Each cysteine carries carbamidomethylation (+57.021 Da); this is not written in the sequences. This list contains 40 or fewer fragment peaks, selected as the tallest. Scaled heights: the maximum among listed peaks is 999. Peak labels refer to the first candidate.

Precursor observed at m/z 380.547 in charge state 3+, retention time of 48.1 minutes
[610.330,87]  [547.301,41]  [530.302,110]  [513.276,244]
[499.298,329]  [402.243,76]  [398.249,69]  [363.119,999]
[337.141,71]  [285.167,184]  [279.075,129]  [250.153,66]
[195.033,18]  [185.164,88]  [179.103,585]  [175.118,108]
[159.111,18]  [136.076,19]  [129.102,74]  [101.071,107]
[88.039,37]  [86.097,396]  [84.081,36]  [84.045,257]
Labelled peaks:
| m/z | ion |
|---|---|
| 175.118 | y1 +R |
| 402.243 | y3 +NI |
| 499.298 | y4 +P |
| 250.153 | y4++ |
| 285.167 | b2 +RQ |
| 398.249 | b3 +L |
| 513.276 | b4 +D |
| 610.330 | y5-NH3 |
| 84.045 | Q-NH3 immonium |
| 86.097 | L/I immonium |
| 88.039 | D immonium |
| 101.071 | Q immonium |
Rank 1: RQLDQPNIR
Confidence: firm
Mods: none | Molecular formula: C47H82N18O15 | Share of listed intensity explained: 47% | Backbone bonds with an ion: 6 of 8 | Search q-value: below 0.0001

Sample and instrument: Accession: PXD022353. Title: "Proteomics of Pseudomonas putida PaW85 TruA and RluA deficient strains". Species: Pseudomonas putida KT2440. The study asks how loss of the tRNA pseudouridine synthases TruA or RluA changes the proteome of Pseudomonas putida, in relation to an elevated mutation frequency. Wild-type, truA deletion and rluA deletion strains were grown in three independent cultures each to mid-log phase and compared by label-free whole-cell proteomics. Experimental condition: strain: PaW85 (KT2440 isogenic); material: whole cells; genotype: wild type; medium: M9 glucose + casamino acids; time: mid-log phase. Enzymatic digestion was performed using trypsin. Data were collected on LTQ Orbitrap XL.